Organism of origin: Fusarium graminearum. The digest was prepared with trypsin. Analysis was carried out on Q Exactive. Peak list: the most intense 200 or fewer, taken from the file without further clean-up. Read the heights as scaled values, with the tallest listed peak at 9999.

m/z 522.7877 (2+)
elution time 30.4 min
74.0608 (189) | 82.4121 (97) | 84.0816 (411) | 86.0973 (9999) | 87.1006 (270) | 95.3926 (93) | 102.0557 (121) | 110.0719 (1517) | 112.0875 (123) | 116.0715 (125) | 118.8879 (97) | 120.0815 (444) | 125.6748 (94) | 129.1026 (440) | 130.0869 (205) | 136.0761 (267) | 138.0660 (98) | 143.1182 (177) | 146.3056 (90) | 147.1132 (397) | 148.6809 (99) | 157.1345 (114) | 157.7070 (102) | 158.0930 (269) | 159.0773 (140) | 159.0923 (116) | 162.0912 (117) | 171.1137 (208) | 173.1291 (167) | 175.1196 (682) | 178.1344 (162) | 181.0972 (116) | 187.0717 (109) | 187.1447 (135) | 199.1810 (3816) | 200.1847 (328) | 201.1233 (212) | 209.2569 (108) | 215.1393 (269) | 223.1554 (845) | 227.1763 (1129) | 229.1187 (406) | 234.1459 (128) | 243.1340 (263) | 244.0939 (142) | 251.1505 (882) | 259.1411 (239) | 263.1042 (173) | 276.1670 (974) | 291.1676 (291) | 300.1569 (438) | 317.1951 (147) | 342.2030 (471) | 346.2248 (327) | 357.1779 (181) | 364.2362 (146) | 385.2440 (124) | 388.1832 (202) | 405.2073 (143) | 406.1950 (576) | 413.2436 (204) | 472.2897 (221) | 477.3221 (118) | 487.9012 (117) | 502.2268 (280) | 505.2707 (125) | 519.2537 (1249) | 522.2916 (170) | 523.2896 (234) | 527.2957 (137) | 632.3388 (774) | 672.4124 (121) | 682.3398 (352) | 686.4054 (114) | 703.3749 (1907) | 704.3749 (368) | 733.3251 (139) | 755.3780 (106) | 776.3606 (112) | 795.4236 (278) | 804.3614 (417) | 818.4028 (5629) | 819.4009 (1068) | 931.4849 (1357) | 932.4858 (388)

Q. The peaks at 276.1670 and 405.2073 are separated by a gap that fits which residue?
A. The difference is 129.0403, which corresponds to glutamate (E), residue mass 129.0426.

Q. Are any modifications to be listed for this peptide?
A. No.

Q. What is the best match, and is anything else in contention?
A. ILDAINETR, 0.99

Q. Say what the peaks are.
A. 74.0608 Imm-T, 86.0973 Imm-L/I, 87.1006 Imm-L/I+i, 102.0557 Imm-E, 112.0875 Imm-R-NH3, 158.0930 y1-NH3, 159.0773 internal DA-CO, 175.1196 y1, 187.0717 internal DA, 199.1810 a2, 200.1847 a2+i, 201.1233 internal LD-CO, 227.1763 b2, 229.1187 internal LD, 244.0939 internal NE, 259.1411 y2-NH3, 276.1670 y2, 300.1569 internal LDA, 342.2030 b3, 357.1779 internal INE, 385.2440 a4, 388.1832 y3-NH3, 405.2073 y3, 413.2436 b4, 502.2268 y4-NH3, 519.2537 y4, 632.3388 y5, 703.3749 y6, 704.3749 y6+i, 818.4028 y7, 819.4009 y7+i, 931.4849 y8, 932.4858 y8+i

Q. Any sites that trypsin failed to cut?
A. No.

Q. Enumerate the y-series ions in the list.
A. y1, y2, y3, y4, y5, y6, y7 and y8.